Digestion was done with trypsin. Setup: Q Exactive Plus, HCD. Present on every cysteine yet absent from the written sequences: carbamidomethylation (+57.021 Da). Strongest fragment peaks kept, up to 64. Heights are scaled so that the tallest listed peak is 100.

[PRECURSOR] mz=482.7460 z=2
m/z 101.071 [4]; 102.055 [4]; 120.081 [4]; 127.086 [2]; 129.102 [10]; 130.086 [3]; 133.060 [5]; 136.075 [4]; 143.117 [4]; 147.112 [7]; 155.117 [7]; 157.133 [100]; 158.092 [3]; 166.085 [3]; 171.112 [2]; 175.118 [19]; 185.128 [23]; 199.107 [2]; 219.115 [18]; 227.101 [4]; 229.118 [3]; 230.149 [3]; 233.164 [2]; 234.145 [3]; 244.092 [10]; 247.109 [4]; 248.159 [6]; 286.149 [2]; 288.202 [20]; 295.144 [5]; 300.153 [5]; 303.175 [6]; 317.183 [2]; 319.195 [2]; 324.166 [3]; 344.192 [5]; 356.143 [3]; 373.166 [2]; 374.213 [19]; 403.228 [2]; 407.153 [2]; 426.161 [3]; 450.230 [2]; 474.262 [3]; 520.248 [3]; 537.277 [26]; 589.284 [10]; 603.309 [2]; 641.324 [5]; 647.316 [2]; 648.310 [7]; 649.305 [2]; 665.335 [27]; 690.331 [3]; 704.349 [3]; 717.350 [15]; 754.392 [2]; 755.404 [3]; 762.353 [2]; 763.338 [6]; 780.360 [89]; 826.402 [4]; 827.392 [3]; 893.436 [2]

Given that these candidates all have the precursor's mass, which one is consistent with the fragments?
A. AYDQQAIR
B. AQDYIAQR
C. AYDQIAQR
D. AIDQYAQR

Option D. Per candidate, the matched b and y ions number 3 for A, 4 for B, 4 for C and 9 for D.

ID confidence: 0.99
Matched peaks:
101.071: imm. Q
136.075: imm. Y
157.133: a2
158.092: y1-NH3
175.118: y1
185.128: b2
229.118: ID internal
244.092: DQ internal
286.149: y2-NH3
300.153: b3
303.175: y2
374.213: y3
407.153: DQY internal
520.248: y4-NH3
537.277: y4
648.310: y5-NH3
665.335: y5
762.353: y6-H2O
763.338: y6-NH3
780.360: y6
893.436: y7
Likely co-fragmented peptide: M[Oxidation]VNEADLR, 2+, precursor 482.23. Ions: b2 247.109, y2 288.202, y3 403.228, y4 474.262, y5 603.309, y6 717.350